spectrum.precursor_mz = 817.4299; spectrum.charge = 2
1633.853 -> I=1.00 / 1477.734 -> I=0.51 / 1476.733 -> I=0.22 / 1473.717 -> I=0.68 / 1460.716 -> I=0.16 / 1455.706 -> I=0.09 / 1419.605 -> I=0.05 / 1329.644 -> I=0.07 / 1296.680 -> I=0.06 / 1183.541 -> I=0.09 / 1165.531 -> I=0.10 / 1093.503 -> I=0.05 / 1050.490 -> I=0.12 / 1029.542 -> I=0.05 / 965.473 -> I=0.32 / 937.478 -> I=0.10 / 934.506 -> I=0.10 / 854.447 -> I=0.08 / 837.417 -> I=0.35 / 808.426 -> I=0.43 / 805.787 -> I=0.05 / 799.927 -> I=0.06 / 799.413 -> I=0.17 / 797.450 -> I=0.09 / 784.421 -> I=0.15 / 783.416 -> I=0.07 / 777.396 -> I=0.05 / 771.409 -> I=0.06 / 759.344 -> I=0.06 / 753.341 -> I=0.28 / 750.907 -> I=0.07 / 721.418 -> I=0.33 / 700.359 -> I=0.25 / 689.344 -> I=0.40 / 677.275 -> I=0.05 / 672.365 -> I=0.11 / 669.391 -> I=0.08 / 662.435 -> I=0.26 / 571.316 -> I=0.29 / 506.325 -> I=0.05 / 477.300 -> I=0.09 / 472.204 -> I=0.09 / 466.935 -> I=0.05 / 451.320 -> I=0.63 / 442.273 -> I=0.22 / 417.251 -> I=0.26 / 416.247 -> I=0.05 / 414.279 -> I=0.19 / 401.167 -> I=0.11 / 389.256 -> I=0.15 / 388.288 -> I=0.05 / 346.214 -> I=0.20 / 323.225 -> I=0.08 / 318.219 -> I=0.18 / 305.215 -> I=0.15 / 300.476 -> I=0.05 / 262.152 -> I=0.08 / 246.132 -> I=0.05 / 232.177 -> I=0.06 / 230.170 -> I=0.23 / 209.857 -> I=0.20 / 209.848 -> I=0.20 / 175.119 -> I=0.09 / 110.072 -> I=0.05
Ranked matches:
#1 [+304.2071]-HEEHQW[+31.9898]K[+304.2071] - very likely
Modifications: a TMTpro tag on the N-terminus, dioxidation on W6 and a TMTpro tag on K7; Molecular formula: C60[13C]14H110N16[15N]4O21; Precursor error: -3.2 ppm; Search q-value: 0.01; Neutral mass: 1632.845 Da; Order not fixed by the main ion series: none
Fragment annotation: y1 +K[+304.2071] = 451.320, y2 +W[+31.9898] = 669.391, y3 +Q = 797.450, y4 +H = 934.506, b1 +[+304.2071]-H = 442.273, b2 +E = 571.316, b3 +E = 700.359, b4 +H = 837.417, b5 +Q = 965.473, b6 +W[+31.9898] = 1183.541, b6-18 = 1165.531, a1 = 414.279, a3 = 672.365, a5 = 937.478, parent-18^2 = 808.426, parent = 1633.853, imm(H) = 110.072, cleaved tag = 305.215

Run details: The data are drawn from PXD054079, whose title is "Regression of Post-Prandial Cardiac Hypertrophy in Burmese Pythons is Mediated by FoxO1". This sample is of Python bivittatus origin. For digestion, trypsin was used. Mass spectrometer used: Q Exactive HF-X. These are deconvoluted peaks, so an ion of higher charge, the precursor included, can appear at its 1+ m/z.